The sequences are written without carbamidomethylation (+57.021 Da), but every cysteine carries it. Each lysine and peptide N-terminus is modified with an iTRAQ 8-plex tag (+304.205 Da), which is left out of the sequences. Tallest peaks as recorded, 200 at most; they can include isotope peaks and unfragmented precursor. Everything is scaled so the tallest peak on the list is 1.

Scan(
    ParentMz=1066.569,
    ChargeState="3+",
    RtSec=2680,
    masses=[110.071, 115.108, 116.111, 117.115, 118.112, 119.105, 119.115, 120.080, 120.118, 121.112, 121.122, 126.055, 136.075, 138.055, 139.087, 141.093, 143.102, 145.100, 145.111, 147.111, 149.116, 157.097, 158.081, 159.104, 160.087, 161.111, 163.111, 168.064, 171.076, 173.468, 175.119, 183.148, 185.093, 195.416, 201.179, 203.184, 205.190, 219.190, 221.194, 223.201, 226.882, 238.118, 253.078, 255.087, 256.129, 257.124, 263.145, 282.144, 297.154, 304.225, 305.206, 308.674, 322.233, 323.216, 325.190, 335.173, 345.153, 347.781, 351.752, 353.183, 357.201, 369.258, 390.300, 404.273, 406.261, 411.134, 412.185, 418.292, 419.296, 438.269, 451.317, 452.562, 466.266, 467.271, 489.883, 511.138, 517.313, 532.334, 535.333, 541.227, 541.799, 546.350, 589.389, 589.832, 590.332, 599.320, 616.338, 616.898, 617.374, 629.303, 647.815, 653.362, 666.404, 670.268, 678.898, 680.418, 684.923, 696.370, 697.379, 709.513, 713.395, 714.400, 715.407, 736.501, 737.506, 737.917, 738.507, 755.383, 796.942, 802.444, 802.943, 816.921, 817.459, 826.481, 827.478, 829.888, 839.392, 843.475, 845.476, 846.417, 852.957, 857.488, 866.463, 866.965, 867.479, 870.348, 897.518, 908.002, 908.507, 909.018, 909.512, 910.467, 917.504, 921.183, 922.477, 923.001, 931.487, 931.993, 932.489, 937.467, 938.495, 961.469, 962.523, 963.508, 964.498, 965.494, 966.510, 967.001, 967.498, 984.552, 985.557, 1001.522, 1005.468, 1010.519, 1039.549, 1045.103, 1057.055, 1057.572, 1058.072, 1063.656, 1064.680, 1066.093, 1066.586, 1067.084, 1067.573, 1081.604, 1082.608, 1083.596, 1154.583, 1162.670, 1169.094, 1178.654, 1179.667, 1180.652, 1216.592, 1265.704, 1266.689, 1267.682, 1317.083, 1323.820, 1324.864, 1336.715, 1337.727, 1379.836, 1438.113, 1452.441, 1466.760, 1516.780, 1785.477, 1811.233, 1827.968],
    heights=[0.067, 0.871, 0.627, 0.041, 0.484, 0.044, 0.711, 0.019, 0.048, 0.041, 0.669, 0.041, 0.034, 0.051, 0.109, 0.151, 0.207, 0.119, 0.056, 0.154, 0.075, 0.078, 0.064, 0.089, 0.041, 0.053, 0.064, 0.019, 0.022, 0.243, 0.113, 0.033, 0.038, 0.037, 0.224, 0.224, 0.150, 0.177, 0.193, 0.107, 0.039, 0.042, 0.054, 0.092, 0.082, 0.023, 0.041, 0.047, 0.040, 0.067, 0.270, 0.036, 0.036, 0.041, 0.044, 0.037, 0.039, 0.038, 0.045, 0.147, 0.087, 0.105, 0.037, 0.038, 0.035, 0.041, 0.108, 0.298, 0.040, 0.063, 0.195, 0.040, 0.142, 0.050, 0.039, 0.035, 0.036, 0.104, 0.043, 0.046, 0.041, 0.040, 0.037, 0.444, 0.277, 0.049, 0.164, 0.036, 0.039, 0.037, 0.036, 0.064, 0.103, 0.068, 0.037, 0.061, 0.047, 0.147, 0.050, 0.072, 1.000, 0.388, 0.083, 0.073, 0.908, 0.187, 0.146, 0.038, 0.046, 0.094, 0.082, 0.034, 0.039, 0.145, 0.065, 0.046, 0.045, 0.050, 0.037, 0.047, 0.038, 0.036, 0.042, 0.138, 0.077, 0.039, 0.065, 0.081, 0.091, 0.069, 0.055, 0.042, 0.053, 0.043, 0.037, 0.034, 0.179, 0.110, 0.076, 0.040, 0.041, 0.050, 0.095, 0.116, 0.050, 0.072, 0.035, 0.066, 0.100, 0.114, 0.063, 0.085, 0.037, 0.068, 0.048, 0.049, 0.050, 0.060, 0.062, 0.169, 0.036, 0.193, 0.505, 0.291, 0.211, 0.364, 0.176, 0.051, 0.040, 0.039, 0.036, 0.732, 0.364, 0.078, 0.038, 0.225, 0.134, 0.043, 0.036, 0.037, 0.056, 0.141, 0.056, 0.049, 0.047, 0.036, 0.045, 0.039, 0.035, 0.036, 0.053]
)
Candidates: {"KPGTAPAQDEEEASPPSALPPGLSSR": 0.99}
Formula: C124[13C]14H225N37[15N]2O47; Intensity explained: 57%; Bond coverage: 16 of 25; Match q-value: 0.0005; Stretches of unproven order: P2-A5, P6-Q8, P21-S25
Peak assignments:
713.395,y7
737.506,b1
115.108,tag reporter
1178.654,y12
119.115,tag reporter
121.122,tag reporter
116.111,tag reporter
118.112,tag reporter
589.832,y12++
714.400,y7 iso1
1081.604,y11
1179.667,y12 iso1
590.332,y12++ iso1
1265.704,y13
737.917,b9++
931.487,b12++
1082.608,y11 iso1
1063.656,b5
616.338,y6
696.370,y7-NH3
353.183,int(ASPP)
738.507,b1 iso1
826.481,y8
466.266,int(PPSAL)
1336.715,y14
866.965,b11++
984.552,y10
175.119,y1
931.993,b12++ iso1
369.258,b1++
532.334,b5++
967.498,y10-NH3
802.444,b10++
357.201,y7++
1001.522,b14-H2O++
715.407,y7 iso2
256.129,int(PGT)
802.943,b10++ iso1
157.097,int(SP-CO)
932.489,b12++ iso2
709.513,a1
670.268,int(PAQDEE)
1010.519,b14++
967.001,b13++
897.518,y9
827.478,y8 iso1
985.557,y10 iso1
680.418,b8++
1337.727,y14 iso1
467.271,int(PPSAL) iso1
697.379,y7-NH3 iso1
599.320,y6-NH3
120.118,tag reporter
282.144,int(SPP)
541.227,int(PAQDE)
119.105,tag reporter
238.118,int(PGT-H2O)
117.115,tag reporter
121.112,tag reporter
297.154,int(PAQ)
185.093,int(SP)
922.477,b12-H2O++
308.674,y6++

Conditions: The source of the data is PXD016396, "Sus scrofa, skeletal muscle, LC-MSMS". Taxonomy: Sus scrofa domesticus. Conditions of this sample: run type: fraction series; strain: Duroc x Landrace x Large White crossbred; material: longissimus dorsi skeletal muscle; multiplexed diets: control (1.31% lysine), lysine deficiency (0.83% lysine), lysine rescue, pooled reference; fraction: 10. Enzyme: trypsin. How were the spectra acquired? On Orbitrap Fusion, using HCD.